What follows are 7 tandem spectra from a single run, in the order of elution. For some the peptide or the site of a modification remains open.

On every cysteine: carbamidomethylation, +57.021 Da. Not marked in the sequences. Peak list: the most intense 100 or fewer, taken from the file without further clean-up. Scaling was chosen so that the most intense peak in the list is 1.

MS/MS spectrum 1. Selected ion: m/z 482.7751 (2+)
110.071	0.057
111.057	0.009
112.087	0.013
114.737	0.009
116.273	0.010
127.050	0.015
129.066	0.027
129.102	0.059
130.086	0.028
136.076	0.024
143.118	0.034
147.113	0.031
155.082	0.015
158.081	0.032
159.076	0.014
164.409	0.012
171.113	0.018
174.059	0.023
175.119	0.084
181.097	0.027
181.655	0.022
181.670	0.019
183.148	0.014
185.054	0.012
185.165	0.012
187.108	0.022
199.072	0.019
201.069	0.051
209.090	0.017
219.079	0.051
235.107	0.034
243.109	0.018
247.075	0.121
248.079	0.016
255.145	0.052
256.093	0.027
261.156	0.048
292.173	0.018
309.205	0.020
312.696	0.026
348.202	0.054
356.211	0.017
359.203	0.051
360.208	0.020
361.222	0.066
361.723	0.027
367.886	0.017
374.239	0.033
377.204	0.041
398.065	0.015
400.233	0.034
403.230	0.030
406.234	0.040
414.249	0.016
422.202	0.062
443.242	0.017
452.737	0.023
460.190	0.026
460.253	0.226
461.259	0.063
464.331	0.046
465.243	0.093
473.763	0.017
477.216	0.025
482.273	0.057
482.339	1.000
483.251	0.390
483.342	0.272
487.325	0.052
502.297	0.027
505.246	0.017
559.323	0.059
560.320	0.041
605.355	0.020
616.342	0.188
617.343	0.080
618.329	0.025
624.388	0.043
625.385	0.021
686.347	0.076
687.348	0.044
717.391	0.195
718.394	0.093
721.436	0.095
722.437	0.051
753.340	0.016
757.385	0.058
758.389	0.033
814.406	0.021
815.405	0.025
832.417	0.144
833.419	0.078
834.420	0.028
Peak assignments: 147.113 -> y1, 261.156 -> y3, 374.239 -> y4, 487.325 -> y5, 624.388 -> y6, 312.696 -> y6²⁺, 721.436 -> y7, 361.222 -> y7²⁺, 129.066 -> b2, 243.109 -> b3, 129.102 -> y1-H2O, 130.086 -> y1-NH3, 187.108 -> y2-NH3, 111.057 -> b2-H2O, 460.190 -> b5-NH3, 473.763 -> p-NH3²⁺, 482.273 -> p²⁺, 110.071 -> immonium H, 361.723 -> y7²⁺ iso1, 722.437 -> y7 iso1
Candidates: {"AGNPHLLGGK at M+1": "99%"}
Chemical formula: C42H70N14O12; Monoisotopic mass: 962.5298 Da; Protein's organism: Mycobacterium tuberculosis

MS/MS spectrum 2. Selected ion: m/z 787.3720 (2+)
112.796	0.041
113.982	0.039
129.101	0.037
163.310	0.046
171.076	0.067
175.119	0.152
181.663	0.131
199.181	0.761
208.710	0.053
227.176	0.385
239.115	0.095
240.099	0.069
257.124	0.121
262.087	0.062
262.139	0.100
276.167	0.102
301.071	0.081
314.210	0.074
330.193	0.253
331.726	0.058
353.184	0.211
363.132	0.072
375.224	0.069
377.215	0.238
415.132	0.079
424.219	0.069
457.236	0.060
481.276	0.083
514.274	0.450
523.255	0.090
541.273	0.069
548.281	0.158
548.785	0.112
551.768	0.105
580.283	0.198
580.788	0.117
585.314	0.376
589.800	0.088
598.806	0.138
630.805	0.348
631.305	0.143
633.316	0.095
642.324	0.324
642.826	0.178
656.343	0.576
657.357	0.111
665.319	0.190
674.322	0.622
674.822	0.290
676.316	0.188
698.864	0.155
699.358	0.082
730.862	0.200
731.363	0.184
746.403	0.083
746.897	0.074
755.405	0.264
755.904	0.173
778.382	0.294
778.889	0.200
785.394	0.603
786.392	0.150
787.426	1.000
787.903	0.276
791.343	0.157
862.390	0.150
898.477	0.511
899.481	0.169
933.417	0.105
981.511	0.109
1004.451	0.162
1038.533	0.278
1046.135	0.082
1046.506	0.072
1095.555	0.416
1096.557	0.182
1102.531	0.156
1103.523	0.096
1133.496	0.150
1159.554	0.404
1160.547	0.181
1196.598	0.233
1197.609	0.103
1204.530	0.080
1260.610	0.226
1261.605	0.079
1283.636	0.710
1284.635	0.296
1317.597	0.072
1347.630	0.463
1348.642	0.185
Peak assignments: 262.139 -> y2, 375.224 -> y3, 676.316 -> y6, 791.343 -> y7, 862.390 -> y8, 933.417 -> y9, 1004.451 -> y10, 1133.496 -> y11, 1204.530 -> y12, 257.124 -> b2, 129.101 -> y1-H2O, 239.115 -> b2-H2O, 240.099 -> b2-NH3, 353.184 -> b3-NH3, 424.219 -> b4-NH3
Candidates: {"QQLAEAAAN(+0.98)GEDIDK": "90%"}
Chemical formula: C64H104N18O28; Monoisotopic mass: 1572.7267 Da; Protein's organism: Mycobacterium tuberculosis

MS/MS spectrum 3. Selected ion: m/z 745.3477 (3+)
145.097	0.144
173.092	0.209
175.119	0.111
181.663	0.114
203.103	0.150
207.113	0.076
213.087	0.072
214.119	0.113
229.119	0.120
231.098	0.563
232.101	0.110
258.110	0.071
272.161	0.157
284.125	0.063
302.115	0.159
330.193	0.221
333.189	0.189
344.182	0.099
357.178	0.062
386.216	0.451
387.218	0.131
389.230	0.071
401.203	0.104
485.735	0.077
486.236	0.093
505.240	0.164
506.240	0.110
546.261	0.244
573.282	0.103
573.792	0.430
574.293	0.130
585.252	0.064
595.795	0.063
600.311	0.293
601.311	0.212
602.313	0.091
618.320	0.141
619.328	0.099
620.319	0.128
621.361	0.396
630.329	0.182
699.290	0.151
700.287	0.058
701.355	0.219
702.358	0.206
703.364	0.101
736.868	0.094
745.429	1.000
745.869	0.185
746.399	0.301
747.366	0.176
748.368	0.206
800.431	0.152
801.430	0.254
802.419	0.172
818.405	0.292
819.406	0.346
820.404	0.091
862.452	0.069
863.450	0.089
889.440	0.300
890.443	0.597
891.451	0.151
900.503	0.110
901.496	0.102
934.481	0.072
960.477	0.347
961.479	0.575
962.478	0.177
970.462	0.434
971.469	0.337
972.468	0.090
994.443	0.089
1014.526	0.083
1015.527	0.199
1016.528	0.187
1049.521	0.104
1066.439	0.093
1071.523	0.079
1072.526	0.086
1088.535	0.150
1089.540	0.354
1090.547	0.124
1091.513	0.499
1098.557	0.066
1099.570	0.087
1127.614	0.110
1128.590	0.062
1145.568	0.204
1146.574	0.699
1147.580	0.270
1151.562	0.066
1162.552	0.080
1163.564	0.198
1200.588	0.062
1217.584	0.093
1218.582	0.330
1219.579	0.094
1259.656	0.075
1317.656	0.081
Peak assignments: 175.119 -> y1, 386.216 -> y4, 970.462 -> y10, 485.735 -> y10²⁺, 620.319 -> y13²⁺, 1151.562 -> y12-NH3, 207.113 -> a2, 387.218 -> y4 iso1, 486.236 -> y10²⁺ iso1, 971.469 -> y10 iso1, 972.468 -> y10 iso2
Candidates: {"AYADAGADCVAVVPATAEDPGGR at M+1": "45%", "another sequence or form": "55%"}

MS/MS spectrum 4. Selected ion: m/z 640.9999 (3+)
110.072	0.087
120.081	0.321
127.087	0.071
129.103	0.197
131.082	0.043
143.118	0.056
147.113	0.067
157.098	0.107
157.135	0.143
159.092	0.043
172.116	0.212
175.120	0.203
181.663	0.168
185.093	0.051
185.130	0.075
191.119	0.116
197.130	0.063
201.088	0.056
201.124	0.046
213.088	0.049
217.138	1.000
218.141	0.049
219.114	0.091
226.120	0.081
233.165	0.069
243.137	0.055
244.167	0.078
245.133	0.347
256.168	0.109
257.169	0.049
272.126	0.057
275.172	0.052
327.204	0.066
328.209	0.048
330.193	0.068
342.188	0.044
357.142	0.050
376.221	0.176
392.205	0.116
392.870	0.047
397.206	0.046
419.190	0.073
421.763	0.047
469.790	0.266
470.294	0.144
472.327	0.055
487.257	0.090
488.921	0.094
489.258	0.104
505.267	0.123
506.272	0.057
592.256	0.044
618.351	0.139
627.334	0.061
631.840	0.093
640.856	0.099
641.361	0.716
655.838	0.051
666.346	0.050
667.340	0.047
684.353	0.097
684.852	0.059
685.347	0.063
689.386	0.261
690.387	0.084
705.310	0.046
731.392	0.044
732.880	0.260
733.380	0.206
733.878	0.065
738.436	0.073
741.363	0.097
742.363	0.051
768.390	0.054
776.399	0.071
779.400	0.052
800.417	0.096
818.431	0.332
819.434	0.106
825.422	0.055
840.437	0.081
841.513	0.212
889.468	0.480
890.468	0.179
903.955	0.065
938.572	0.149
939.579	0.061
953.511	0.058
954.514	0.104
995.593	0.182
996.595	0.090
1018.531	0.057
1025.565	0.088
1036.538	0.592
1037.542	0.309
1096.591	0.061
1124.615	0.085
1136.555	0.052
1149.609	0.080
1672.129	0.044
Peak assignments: 175.120 -> y1, 472.327 -> y4, 738.436 -> y6, 655.838 -> y11²⁺, 684.353 -> y12²⁺, 732.880 -> y13²⁺, 776.399 -> y14²⁺, 131.082 -> a2, 244.167 -> a3, 110.072 -> immonium H, 684.852 -> y12²⁺ iso1, 733.380 -> y13²⁺ iso1, 733.878 -> y13²⁺ iso2
Candidates: {"SALPSPGSDEQLHELIAR at M+1": "90%"}
Chemical formula: C82H134N24O29; Monoisotopic mass: 1918.9749 Da; Protein's organism: Mycobacterium tuberculosis

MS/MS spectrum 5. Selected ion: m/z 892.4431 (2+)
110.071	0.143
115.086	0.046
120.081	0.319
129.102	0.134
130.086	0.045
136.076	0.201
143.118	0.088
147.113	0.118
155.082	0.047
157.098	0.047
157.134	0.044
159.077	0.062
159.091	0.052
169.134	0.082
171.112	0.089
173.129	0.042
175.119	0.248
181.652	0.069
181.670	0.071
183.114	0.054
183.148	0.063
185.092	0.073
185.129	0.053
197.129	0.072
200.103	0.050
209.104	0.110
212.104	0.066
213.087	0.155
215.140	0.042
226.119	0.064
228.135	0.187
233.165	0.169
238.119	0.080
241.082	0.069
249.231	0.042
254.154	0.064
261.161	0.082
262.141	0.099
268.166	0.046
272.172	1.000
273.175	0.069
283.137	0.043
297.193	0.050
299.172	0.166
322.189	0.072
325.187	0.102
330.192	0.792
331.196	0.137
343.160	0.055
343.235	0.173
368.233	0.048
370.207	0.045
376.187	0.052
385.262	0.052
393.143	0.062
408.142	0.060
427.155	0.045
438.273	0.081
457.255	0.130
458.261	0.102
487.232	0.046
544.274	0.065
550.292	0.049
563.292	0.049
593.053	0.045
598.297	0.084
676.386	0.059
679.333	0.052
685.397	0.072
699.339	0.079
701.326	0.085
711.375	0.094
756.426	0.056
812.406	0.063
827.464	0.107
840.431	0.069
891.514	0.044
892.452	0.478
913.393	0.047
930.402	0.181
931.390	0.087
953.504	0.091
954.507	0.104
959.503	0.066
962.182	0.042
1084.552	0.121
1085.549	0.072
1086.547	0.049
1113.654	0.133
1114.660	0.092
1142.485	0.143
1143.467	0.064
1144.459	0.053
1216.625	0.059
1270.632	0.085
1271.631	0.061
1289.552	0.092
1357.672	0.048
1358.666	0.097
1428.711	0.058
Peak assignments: 175.119 -> y1, 385.262 -> y3, 711.375 -> y5, 840.431 -> y6, 953.504 -> y7, 1084.552 -> y8, 1270.632 -> y9, 1357.672 -> y10, 679.333 -> y10²⁺, 1428.711 -> y11, 171.112 -> b2, 268.166 -> b3, 699.339 -> b7, 368.233 -> y3-NH3, 143.118 -> a2, 136.076 -> immonium Y, 159.091 -> immonium W, 954.507 -> y7 iso1, 1085.549 -> y8 iso1, 1086.547 -> y8 iso2, 1271.631 -> y9 iso1, 1358.666 -> y10 iso1
Candidates: {"VAPSASWMLEYYPIR at M+1": "90%"}
Chemical formula: C84H123N19O22S; Monoisotopic mass: 1781.8811 Da; Protein's organism: Mycobacterium tuberculosis

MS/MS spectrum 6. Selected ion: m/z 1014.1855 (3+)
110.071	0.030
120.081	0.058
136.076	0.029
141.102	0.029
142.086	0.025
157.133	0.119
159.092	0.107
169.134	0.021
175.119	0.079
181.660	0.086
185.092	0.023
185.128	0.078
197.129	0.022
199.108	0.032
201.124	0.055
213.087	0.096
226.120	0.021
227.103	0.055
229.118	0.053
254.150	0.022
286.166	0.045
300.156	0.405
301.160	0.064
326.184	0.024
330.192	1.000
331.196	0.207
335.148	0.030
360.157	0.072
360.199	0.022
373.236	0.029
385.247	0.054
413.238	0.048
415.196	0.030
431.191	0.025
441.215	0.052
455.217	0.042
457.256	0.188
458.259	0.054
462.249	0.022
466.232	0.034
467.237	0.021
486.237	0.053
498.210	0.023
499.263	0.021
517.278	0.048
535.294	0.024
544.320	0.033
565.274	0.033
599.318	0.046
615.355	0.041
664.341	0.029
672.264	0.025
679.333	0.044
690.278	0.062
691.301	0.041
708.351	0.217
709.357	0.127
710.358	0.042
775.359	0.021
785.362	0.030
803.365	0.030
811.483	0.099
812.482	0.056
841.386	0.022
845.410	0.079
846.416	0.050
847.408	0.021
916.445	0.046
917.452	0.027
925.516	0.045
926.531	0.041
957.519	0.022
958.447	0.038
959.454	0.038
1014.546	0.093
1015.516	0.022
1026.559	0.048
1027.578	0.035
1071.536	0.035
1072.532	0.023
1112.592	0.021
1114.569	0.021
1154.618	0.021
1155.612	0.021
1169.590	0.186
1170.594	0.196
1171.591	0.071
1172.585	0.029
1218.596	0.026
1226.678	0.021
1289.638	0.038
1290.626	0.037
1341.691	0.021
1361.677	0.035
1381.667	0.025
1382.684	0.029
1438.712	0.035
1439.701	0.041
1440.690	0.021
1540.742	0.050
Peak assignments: 175.119 -> y1, 360.199 -> y3, 544.320 -> y5, 615.355 -> y6, 811.483 -> y8, 925.516 -> y9, 1026.559 -> y10, 1154.618 -> y11, 958.447 -> b9, 1071.536 -> b10, 1218.596 -> b11, 1289.638 -> b12, 254.150 -> b3-H2O, 1439.701 -> b14-H2O, 110.071 -> immonium H, 120.081 -> immonium F, 812.482 -> y8 iso1, 959.454 -> b9 iso1, 1072.532 -> b10 iso1, 1155.612 -> y11 iso1
Candidates: {"GLTMAAEHFLFAAPELDAQTNPVAAINAR at M+1": "90%"}
Chemical formula: C135H211N37O41S; Monoisotopic mass: 3038.5284 Da; Protein's organism: Mycobacterium tuberculosis

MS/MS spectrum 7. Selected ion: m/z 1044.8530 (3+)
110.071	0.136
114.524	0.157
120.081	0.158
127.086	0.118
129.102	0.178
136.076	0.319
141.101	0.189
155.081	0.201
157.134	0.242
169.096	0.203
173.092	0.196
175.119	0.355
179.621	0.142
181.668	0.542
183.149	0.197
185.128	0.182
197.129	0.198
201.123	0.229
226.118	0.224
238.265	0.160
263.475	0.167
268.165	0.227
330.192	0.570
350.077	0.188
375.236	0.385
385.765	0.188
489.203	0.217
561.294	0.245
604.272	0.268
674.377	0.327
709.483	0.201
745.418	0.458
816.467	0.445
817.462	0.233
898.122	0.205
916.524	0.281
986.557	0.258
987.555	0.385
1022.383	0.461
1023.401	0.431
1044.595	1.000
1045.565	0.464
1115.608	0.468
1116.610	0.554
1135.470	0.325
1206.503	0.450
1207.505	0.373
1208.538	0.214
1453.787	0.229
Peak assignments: 175.119 -> y1, 375.236 -> y3, 561.294 -> y5, 674.377 -> y6, 745.418 -> y7, 816.467 -> y8, 986.557 -> y10, 1115.608 -> y11, 1453.787 -> y15, 169.096 -> b2, 1022.383 -> b10, 1135.470 -> b11, 1206.503 -> b12, 141.101 -> a2, 127.086 -> int. GP-CO, 155.081 -> int. GP, 157.134 -> int. LA-CO, 173.092 -> int. AT, 185.128 -> int. LA, 201.123 -> int. SL, 226.118 -> int. PAG, 136.076 -> immonium Y, 987.555 -> y10 iso1, 1116.610 -> y11 iso1, 1207.505 -> b12 iso1
Candidates: {"APAGCTDGEYLALATADGPALEAVAALADSLR at M+2": "90%"}
Chemical formula: C134H216N36O48S; Monoisotopic mass: 3129.5288 Da; Protein's organism: Mycobacterium tuberculosis

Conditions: The sample was sourced from Mycobacterium tuberculosis H37Rv. Digestion enzyme: trypsin. Recorded on Orbitrap Eclipse.